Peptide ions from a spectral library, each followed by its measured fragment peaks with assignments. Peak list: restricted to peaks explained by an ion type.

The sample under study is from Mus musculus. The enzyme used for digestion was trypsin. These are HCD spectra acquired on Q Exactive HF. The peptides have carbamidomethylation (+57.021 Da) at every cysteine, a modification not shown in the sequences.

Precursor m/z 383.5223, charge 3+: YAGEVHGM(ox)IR
136.076 : 1000 imm(Y),
207.113 : 228 a2,
110.072 : 219 imm(H),
315.163 : 212 y5^2+,
492.260 : 174 y4,
565.321 : 152 y5-CH4SO,
629.319 : 147 y5,
428.262 : 146 y4-CH4SO,
493.248 : 124 y9^2+,
283.164 : 116 y5-CH4SO^2+,
461.249 : 115 y9-CH4SO^2+,
258.109 : 112 int AGE,
457.729 : 102 y8^2+,
425.731 : 92 y8-CH4SO^2+,
175.119 : 81 y1,
364.698 : 79 y6^2+,
187.072 : 62 int GE,
102.055 : 53 imm(E),
129.066 : 53 int AG,
332.698 : 47 y6-CH4SO^2+,
235.108 : 39 b2,
664.389 : 30 y6-CH4SO,
728.388 : 28 y6,
237.135 : 26 int VH,
423.198 : 24 int GEVH,
159.077 : 23 int GE-CO,
420.214 : 22 y7-H2O^2+,
101.071 : 21 int AG-CO,
288.204 : 20 y2,
158.093 : 13 y1-NH3,
209.140 : 13 int VH-CO,
286.139 : 12 int GEV,
429.220 : 12 y7^2+,
112.087 : 11 imm(R-NH3),
475.232 : 11 y4-NH3
How sure: near certain

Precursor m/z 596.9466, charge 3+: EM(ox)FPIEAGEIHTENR
259.075 : 1000 b2-H2O,
120.081 : 830 imm(F),
110.072 : 744 imm(H),
683.342 : 522 y12^2+,
277.085 : 501 b2,
656.311 : 429 y5,
1155.539 : 360 y10,
578.273 : 354 y10^2+,
519.253 : 350 y4,
175.119 : 332 y1,
955.460 : 329 y8,
340.187 : 324 int PIE,
1026.498 : 319 y9,
455.897 : 309 y12^3+,
569.267 : 300 y10-H2O^2+,
213.087 : 255 b2-CH4SO,
513.753 : 255 y9^2+,
634.815 : 255 y11^2+,
102.055 : 251 a1,
289.162 : 219 y2,
769.396 : 217 y6,
406.144 : 182 b3-H2O,
757.377 : 173 y13^2+ isotope,
756.876 : 156 y13^2+
How sure: near certain

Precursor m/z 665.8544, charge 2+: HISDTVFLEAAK
223.156 : 1000 a2,
110.072 : 764 imm(H),
251.150 : 580 b2,
1080.558 : 557 y10,
129.102 : 485 y1-H2O,
147.113 : 274 y1,
218.150 : 161 y2,
120.081 : 156 imm(F),
289.187 : 140 y3,
800.393 : 134 b7,
130.086 : 129 y1-NH3,
1193.641 : 128 y11,
653.325 : 110 b6,
418.230 : 102 y4,
678.383 : 82 y6,
457.243 : 77 b8^2+,
531.315 : 73 y5,
102.055 : 72 imm(E),
201.123 : 67 y2-NH3,
243.134 : 62 int LE,
1042.522 : 59 b9,
272.160 : 58 y3-NH3,
878.499 : 56 y8,
453.209 : 55 b4,
913.480 : 55 b8
How sure: near certain

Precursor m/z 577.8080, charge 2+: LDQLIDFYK
120.081 : 1000 imm(F),
136.076 : 865 imm(Y),
685.355 : 555 y5,
129.102 : 484 y1-H2O,
572.271 : 451 y4,
357.177 : 436 b3,
798.440 : 395 y6,
229.118 : 370 b2,
101.071 : 365 imm(Q),
147.113 : 337 y1,
201.123 : 336 a2,
457.245 : 306 y3,
1041.525 : 302 y8,
310.176 : 272 y2,
235.108 : 262 int DF-CO,
909.471 : 245 y7-NH3,
454.747 : 213 y7-H2O^2+,
244.093 : 195 int DQ,
199.181 : 179 int LI-CO,
926.494 : 158 y7,
130.086 : 152 y1-NH3,
376.186 : 135 int IDF,
470.261 : 107 b4,
342.203 : 98 int LID,
227.175 : 90 int LI,
453.233 : 88 b4-NH3,
263.103 : 70 int DF
How sure: near certain